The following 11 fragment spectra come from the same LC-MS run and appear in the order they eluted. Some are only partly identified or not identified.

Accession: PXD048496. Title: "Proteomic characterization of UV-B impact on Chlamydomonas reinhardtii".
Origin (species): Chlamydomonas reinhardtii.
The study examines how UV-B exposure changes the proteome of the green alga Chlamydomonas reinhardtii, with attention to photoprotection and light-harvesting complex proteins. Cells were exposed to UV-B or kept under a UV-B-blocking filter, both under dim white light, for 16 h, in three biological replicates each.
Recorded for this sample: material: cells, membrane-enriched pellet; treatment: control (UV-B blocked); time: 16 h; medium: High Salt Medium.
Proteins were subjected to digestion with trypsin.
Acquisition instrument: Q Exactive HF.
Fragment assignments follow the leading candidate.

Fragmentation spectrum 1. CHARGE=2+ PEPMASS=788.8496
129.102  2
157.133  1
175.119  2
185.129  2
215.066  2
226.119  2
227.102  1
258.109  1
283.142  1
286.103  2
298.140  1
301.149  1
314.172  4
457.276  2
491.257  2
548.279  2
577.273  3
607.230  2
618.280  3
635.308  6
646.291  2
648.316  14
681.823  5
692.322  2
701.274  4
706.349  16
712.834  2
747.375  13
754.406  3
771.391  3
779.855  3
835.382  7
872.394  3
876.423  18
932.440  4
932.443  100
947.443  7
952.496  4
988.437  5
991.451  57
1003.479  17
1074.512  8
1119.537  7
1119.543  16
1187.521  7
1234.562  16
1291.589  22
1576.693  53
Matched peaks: [(175.119, "y1"), (577.273, "y4"), (648.316, "y5"), (747.375, "y6"), (876.423, "y7"), (991.451, "y8"), (1119.543, "y9"), (1234.562, "y10"), (1291.589, "y11"), (646.291, "y11^2"), (681.823, "y12^2"), (215.066, "b2"), (286.103, "b3"), (701.274, "b7"), (258.109, "a3"), (779.855, "parent-H2O^2"), (1576.693, "parent"), (301.149, "int GDK")]
Plausible peptides:
* [+27.9949]-GEAGDKDEVAC[+57.0215]LER | 85%
Modified residues: formylation on the N-terminus and carbamidomethylation on C11 | Intensity explained: 51% | Cleavages seen: 10 of 13 | Protein: pyruvate dehydrogenase (acetyl-transferring) (CHLRE_03g194200v5, A0A2K3DYL5) | Order not fixed by the main ion series: G1-E2, C11-E13

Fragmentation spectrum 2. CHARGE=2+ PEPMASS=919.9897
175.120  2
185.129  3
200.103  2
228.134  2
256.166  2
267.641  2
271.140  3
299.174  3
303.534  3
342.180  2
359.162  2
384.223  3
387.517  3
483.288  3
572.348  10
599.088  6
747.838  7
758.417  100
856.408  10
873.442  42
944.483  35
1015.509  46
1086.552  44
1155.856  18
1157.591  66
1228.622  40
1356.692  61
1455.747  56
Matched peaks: [(175.120, "y1"), (572.348, "y5"), (758.417, "y7"), (873.442, "y8"), (944.483, "y9"), (1015.509, "y10"), (1086.552, "y11"), (1157.591, "y12"), (1228.622, "y13"), (1356.692, "y14"), (1455.747, "y15"), (185.129, "b2"), (256.166, "b3"), (384.223, "b4"), (483.288, "b5"), (856.408, "y8-NH3"), (200.103, "int AQ"), (228.134, "int QV"), (271.140, "int AAQ"), (342.180, "int QAAA")]
Plausible peptides:
* LAAQVQAAAAAN[+0.9840]GEANVLR | 99%
Modified residues: deamidation on N12 | Intensity explained: 92% | Cleavages seen: 13 of 18 | Protein: Uncharacterized protein (CHLRE_17g707900v5, A8IR98) | Order not fixed by the main ion series: L1-A2, G13-E14, A15-L18

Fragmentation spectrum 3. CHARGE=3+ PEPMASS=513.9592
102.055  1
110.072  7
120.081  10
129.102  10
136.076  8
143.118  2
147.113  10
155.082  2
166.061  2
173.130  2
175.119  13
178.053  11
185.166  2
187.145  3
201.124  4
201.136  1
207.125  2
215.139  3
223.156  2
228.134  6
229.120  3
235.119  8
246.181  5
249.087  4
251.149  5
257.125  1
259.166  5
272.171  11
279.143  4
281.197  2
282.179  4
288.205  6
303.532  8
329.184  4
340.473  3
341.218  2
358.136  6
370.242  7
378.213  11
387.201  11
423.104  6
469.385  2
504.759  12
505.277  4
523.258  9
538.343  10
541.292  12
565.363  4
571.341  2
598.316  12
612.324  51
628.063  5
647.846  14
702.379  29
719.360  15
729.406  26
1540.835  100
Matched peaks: [(147.113, "y1"), (246.181, "y2"), (173.130, "y3^2"), (702.379, "y6"), (378.213, "b3"), (612.324, "b5"), (541.292, "b9^2"), (598.316, "b10^2"), (647.846, "b11^2"), (129.102, "y1-H2O"), (341.218, "int LLN"), (358.136, "int NEN"), (102.055, "imm E"), (110.072, "imm H")]
Plausible peptides:
* [+27.9949]-VLHPHLLNENVVK | 85%
Modified residues: formylation on the N-terminus | Intensity explained: 33% | Cleavages seen: 7 of 12 | Order not fixed by the main ion series: V1-H3, P4-H5, N8-E9

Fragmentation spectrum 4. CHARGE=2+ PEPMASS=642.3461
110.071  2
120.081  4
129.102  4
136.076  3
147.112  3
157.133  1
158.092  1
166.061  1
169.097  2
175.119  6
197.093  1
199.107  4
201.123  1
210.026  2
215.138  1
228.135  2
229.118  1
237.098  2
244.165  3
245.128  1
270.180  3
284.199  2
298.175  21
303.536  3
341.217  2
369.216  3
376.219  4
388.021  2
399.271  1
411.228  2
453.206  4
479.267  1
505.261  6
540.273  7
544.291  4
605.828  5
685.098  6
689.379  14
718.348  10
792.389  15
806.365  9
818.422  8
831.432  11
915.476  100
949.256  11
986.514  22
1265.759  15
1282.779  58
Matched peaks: [(147.112, "y1"), (376.219, "y4"), (505.261, "y5"), (689.379, "y7"), (818.422, "y8"), (915.476, "y9"), (986.514, "y10"), (199.107, "b2"), (298.175, "b3"), (369.216, "b4"), (129.102, "y1-H2O"), (201.123, "y2-NH3"), (270.180, "a3"), (341.217, "a4"), (169.097, "int AP")]
Plausible peptides:
* [+27.9949]-AVVAPEAIESAAK | 85%
Modified residues: formylation on the N-terminus | Intensity explained: 50% | Cleavages seen: 8 of 12 | Protein: 60S ribosomal protein L27 (CHLRE_17g701650v5, A8IQC1) | Order not fixed by the main ion series: A1-V2, A7-I8, S10-A12

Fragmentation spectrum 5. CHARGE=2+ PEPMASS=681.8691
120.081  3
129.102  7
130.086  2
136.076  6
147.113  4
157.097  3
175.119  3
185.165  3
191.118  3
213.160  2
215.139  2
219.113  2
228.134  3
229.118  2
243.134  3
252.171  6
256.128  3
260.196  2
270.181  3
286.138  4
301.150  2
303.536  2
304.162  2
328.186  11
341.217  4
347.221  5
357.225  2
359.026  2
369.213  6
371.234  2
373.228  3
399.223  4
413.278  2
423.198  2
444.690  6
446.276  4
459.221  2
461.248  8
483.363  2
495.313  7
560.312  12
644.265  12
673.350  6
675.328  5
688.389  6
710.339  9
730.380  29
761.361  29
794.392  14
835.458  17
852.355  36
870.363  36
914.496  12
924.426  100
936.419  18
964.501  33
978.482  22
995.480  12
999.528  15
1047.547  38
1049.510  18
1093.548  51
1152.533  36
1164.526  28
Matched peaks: [(147.113, "y1"), (688.389, "y6"), (835.458, "y7"), (964.501, "y8"), (1093.548, "y9"), (157.097, "b1"), (270.181, "b2"), (399.223, "b3"), (675.328, "b5"), (130.086, "y1-NH3"), (252.171, "b2-H2O"), (129.102, "a1"), (371.234, "a3"), (673.350, "parent-NH3^2"), (120.081, "imm F")]
Plausible peptides:
* [+27.9949]-KLEEFNNLVTK | 50%
* K[+27.9949]LEEFNNLVTK | 40%
Protein: Uncharacterized protein (CHLRE_16g680000v5, A8J3U9)

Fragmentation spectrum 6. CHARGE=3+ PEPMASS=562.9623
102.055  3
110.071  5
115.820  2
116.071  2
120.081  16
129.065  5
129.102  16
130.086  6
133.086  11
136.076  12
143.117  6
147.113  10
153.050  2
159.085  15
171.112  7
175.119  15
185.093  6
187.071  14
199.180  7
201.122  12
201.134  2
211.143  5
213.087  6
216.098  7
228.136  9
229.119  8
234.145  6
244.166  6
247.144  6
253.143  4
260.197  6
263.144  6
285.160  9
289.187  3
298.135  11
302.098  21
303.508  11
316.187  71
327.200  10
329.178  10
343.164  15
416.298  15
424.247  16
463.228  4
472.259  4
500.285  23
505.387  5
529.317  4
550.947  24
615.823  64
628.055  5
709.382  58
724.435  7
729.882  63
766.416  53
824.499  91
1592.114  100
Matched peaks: [(147.113, "y1"), (260.197, "y2"), (416.298, "y3"), (615.823, "y11^2"), (729.882, "y13^2"), (129.065, "b2"), (228.136, "b3"), (343.164, "b4"), (129.102, "y1-H2O"), (130.086, "y1-NH3"), (302.098, "int GDE"), (102.055, "imm E")]
Plausible peptides:
* AGVDIDAGDELVDRIK picked at isotope +1 | 90%
Modified residues: none | Intensity explained: 25% | Cleavages seen: 7 of 15 | Protein: Phosphoribosylformylglycinamidine cyclo-ligase (CHLRE_07g318750v5, A8I6R4) | Order not fixed by the main ion series: A1-G2, D6-D13

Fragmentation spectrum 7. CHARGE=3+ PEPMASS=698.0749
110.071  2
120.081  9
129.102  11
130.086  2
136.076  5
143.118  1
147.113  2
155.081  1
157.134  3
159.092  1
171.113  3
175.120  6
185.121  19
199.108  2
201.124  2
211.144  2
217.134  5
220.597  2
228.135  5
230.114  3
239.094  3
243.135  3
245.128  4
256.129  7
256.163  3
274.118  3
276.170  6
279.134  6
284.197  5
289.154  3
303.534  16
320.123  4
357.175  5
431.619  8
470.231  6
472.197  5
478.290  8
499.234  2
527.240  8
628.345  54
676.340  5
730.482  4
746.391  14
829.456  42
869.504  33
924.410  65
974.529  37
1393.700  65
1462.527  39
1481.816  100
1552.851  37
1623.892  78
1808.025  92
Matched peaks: -
Plausible peptides: none found

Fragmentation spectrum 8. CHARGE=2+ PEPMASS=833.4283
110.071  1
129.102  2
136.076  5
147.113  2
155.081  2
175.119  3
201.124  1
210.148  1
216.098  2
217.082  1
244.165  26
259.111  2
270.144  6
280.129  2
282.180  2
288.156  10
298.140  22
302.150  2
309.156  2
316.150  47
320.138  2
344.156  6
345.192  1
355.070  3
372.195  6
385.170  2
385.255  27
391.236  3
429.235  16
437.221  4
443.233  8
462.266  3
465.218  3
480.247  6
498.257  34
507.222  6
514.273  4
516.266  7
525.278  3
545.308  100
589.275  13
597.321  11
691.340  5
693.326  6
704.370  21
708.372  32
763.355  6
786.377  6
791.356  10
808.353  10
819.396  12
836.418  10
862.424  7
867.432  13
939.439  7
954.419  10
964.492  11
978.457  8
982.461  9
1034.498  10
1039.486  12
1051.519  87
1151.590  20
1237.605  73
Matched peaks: [(147.113, "y1"), (244.165, "y2"), (391.236, "y3"), (545.308, "y5"), (708.372, "y6"), (964.492, "y8"), (1051.519, "y9"), (217.082, "b2"), (316.150, "b3"), (429.235, "b4"), (516.266, "b5"), (129.102, "y1-H2O"), (691.340, "y6-NH3"), (819.396, "y7-NH3"), (1034.498, "y9-NH3"), (298.140, "b3-H2O"), (498.257, "b5-H2O"), (597.321, "b6-H2O"), (288.156, "a3"), (155.081, "int PG"), (201.124, "int IS"), (216.098, "int SQ"), (302.150, "int PGF"), (344.156, "int SQQ"), (507.222, "int SQQY"), (136.076, "imm Y")]
Plausible peptides:
* [+27.9949]-TSVISVSQQYPGFPK | 90%
Modified residues: formylation on the N-terminus | Intensity explained: 58% | Cleavages seen: 11 of 14 | Protein: FAS1 domain-containing protein (CHLRE_09g394200v5, A0A2K3DDA0) | Order not fixed by the main ion series: T1-S2, P11-G12

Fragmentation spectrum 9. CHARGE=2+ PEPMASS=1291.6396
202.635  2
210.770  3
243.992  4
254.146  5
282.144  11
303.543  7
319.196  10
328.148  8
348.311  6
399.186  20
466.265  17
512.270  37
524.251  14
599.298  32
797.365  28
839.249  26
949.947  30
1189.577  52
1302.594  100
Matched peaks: [(319.196, "y3"), (466.265, "y4"), (282.144, "b3"), (524.251, "b5"), (1302.594, "b12"), (949.947, "b18^2"), (254.146, "a3")]
Plausible peptides:
* [+27.9949]-GPVQNLDDHLANPTVNNAFAFATK | 35%

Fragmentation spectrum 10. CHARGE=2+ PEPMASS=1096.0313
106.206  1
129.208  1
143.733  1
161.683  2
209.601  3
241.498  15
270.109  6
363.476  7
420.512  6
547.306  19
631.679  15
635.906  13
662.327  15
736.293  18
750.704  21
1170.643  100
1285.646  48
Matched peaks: [(547.306, "y5"), (662.327, "y6"), (1170.643, "y12"), (1285.646, "y13"), (270.109, "int PGD")]
Plausible peptides:
* GDLPGDFGFDPLGLGAN[+0.9840]AESLK | 55%

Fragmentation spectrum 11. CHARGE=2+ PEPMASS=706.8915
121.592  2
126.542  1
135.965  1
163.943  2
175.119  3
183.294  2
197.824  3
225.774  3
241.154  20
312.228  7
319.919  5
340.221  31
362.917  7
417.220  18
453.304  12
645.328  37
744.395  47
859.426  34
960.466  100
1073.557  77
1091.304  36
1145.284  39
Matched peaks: [(175.119, "y1"), (417.220, "y3"), (645.328, "y5"), (744.395, "y6"), (859.426, "y7"), (960.466, "y8"), (1073.557, "y9"), (241.154, "b2"), (340.221, "b3"), (453.304, "b4"), (312.228, "a3")]
Plausible peptides:
* [+27.9949]-LVVITDVIDQNR | 85%
Modified residues: formylation on the N-terminus | Intensity explained: 79% | Cleavages seen: 8 of 11 | Protein: Large ribosomal subunit protein eL14 domain-containing protein (CHLRE_17g701200v5, A8IQE3) | Order not fixed by the main ion series: L1-V2, I8-D9, Q10-N11